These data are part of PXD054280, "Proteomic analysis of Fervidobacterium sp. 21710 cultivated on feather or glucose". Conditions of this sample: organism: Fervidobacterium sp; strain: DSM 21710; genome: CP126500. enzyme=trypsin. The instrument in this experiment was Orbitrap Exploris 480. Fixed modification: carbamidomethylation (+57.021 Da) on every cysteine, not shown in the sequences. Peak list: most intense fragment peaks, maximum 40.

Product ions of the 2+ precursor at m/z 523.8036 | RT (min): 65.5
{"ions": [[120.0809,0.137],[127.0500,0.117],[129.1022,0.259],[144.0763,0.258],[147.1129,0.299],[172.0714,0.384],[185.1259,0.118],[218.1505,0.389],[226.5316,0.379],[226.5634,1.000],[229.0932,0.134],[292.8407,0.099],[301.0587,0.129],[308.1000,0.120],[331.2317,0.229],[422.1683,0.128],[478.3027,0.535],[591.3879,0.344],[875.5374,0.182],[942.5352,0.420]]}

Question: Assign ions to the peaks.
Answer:
120.08	Imm-F
129.10	y1-H2O
144.08	a2
147.11	y1
172.07	b2
218.15	y2
229.09	b3
331.23	y3
478.30	y4
591.39	y5
875.54	y8

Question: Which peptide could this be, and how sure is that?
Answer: NGGNLLFLAK (confident, 99%)

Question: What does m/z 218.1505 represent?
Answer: Peak at m/z 218.1505, assigned y2: the last 2 residues (AK), charge 1+.

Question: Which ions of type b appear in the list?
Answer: b2 and b3.

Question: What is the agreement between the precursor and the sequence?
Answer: The m/z calculates to 523.8033, so the error is +0.6 ppm.

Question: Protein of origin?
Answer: Uncharacterized protein (JM64_07700, A0A172T4H3, Fervidobacterium pennivorans), residues 53 to 62 (other genes whose proteins hold it: 2).